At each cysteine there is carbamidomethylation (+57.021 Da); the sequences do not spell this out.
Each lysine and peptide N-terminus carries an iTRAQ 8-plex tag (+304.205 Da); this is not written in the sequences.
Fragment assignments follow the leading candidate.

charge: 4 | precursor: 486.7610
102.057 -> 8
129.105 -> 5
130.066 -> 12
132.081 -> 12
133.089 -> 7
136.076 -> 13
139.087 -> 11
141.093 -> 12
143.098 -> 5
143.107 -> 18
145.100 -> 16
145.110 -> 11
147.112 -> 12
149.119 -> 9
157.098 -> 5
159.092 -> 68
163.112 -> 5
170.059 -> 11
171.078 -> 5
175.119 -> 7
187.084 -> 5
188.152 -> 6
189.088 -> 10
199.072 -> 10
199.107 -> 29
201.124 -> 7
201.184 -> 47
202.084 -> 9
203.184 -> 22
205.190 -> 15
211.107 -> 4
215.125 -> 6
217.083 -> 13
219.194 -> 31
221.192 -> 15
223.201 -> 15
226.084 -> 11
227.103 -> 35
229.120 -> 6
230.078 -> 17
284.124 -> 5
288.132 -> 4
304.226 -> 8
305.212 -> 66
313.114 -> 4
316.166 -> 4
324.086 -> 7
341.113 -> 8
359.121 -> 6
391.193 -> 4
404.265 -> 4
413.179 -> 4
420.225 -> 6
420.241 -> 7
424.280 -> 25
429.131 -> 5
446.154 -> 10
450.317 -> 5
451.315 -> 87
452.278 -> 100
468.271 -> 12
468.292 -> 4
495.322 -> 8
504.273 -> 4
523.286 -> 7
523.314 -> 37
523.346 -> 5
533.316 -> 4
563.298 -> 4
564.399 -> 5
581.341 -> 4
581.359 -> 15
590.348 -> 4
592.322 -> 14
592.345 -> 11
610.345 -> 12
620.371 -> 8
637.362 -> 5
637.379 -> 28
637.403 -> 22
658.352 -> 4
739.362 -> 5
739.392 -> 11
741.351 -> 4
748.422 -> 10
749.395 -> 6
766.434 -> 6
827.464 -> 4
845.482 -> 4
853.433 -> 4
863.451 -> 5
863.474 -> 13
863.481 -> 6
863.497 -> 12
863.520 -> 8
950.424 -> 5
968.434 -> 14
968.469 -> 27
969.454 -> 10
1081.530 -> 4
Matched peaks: b1 = 452.278, y1 = 451.315, imm W = 159.092, tag ion = 305.212, b2 = 523.314, b6 = 968.469, a1 = 424.280, y2 = 637.403, b3 = 610.345, y4 = 863.497, b3-18 = 592.345, b4 = 739.392, y3-18 = 748.422, a2 = 495.322, y2-17 = 620.371, y3 = 766.434, y3-17 = 749.395, b7 = 1081.530, y4-18 = 845.482, int PEW = 413.179, b5 = 853.433
Putative peptide: FASENDLPEWK
Reliability: very high, 99%
Molecular formula: C75[13C]14H134N20[15N]2O26; Monoisotopic mass: 1943.0250 Da; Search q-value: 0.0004; Stretches of unproven order: none

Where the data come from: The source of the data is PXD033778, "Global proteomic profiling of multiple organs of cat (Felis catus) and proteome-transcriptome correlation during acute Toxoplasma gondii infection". Sample origin: Felis catus. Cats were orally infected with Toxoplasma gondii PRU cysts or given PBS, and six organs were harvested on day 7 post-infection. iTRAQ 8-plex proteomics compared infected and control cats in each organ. Sample details: time: 7 days post-infection. Cleaved with trypsin. Measured on TripleTOF 5600.